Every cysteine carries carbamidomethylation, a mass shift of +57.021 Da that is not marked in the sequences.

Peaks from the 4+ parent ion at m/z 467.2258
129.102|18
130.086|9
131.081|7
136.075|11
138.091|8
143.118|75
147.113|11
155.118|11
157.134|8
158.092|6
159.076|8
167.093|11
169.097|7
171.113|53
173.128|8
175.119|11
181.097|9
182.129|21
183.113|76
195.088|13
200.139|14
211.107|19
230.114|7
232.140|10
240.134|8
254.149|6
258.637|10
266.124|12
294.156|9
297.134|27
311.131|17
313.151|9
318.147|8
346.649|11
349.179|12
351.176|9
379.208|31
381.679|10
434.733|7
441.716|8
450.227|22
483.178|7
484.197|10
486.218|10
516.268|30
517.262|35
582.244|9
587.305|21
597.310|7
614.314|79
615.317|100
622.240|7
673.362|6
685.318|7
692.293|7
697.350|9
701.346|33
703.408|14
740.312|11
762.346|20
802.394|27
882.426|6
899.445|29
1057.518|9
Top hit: QVGCGHAVSAPTNAHFGR
Match confidence: confident, 99%
Elemental formula: C78H120N28O24S
Monoisotopic mass: 1864.8751 Da
Precursor mass error: -0.5 ppm
Intensity explained: 40%
Backbone bonds with an ion: 10 of 17
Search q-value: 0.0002
Source protein: Soluble scavenger receptor cysteine-rich domain-containing protein SSC5D (LOC115573554, A0A671VSY4)
Measured neutral mass: 1864.874 Da
Order not fixed by the main ion series: Q1-H6, A7-V8, S9-A10
Fragment matches: 158.092 is y1-NH3 | 175.119 is y1 | 200.139 is a2 | 211.107 is b2-NH3 | 232.140 is y2 | 258.637 is y4++ | 266.124 is int GHA | 294.156 is y5++ | 311.131 is b6-H2O++ | 313.151 is int PTN | 346.649 is b7-H2O++ | 351.176 is y6++ | 379.208 is y3 | 441.716 is y8-NH3++ | 450.227 is y8++ | 484.197 is b5-H2O | 516.268 is y4 | 587.305 is y5 | 614.314 is y12++ | 622.240 is b6-NH3 | 692.293 is b7-H2O | 701.346 is y6 | 802.394 is y7 | 882.426 is y8-NH3 | 899.445 is y8 | 1057.518 is y10

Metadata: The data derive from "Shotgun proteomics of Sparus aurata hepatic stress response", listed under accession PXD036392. In terms of species, the sample is from Sparus aurata. The sample: material: liver; trial: hypoxia; time: 48 h. The enzyme used for digestion was trypsin. Instrument used: Q Exactive.